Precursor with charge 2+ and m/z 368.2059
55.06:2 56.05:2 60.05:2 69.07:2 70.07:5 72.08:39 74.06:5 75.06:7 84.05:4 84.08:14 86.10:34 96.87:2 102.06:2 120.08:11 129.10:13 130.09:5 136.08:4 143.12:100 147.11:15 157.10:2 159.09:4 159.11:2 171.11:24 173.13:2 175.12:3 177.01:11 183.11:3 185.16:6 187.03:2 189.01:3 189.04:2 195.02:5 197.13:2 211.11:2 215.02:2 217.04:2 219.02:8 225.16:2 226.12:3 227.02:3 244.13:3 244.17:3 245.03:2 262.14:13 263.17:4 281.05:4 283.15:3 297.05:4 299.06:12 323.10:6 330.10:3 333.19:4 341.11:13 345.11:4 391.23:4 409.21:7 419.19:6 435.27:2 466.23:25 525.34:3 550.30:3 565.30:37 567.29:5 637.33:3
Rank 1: GIVGFDK 0.99
Modified residues: none
Error: +1.3 ppm
Bond coverage: 5 of 6
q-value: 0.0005
Protein match: Clustered mitochondria protein 1 (CLU1, Q03690)
Protein positions: 572-578
Species: Saccharomyces cerevisiae
Neutral mass: 734.397 Da
Order taken from the database: G1-I2
Fragment matches:
55.06 2 n/a
56.05 2 n/a
60.05 2 n/a
69.07 2 n/a
70.07 5 n/a
72.08 39 imm V
74.06 5 n/a
75.06 7 n/a
84.05 4 n/a
84.08 14 imm K-NH3
86.10 34 imm L/I
96.87 2 n/a
102.06 2 n/a
120.08 11 imm F
129.10 13 y1-H2O
130.09 5 y1-NH3
136.08 4 n/a
143.12 100 a2
147.11 15 y1
157.10 2 VG internal
159.09 4 n/a
159.11 2 n/a
171.11 24 b2
173.13 2 n/a
175.12 3 n/a
177.01 11 n/a
183.11 3 n/a
185.16 6 n/a
187.03 2 n/a
189.01 3 n/a
189.04 2 n/a
195.02 5 n/a
197.13 2 n/a
211.11 2 n/a
215.02 2 n/a
217.04 2 n/a
219.02 8 n/a
225.16 2 n/a
226.12 3 n/a
227.02 3 n/a
244.13 3 y2-H2O
244.17 3 n/a
245.03 2 n/a
262.14 13 y2
263.17 4 n/a
281.05 4 n/a
283.15 3 y5^2
297.05 4 n/a
299.06 12 n/a
323.10 6 n/a
330.10 3 n/a
333.19 4 n/a
341.11 13 n/a
345.11 4 n/a
391.23 4 n/a
409.21 7 y3
419.19 6 VGFD internal
435.27 2 n/a
466.23 25 y4
525.34 3 n/a
550.30 3 n/a
565.30 37 y5
567.29 5 n/a
637.33 3 n/a

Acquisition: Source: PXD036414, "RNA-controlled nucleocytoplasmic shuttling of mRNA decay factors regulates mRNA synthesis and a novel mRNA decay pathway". Sample: Saccharomyces cerevisiae. The study asks how nucleocytoplasmic shuttling of the yeast mRNA decay factor Xrn1, imported by the karyopherin Kap120 through two nuclear localization sequences, controls mRNA synthesis and decay. Proteomics runs profile the interactome of FLAG-tagged Xrn1 purified from yeast. Recorded for this sample: treatment: anti-FLAG pull-down (bait Xrn1-FLAG); extract: SDS-PAGE in-gel tryptic digest. Protein cleavage by trypsin. Measured on Q Exactive (HCD).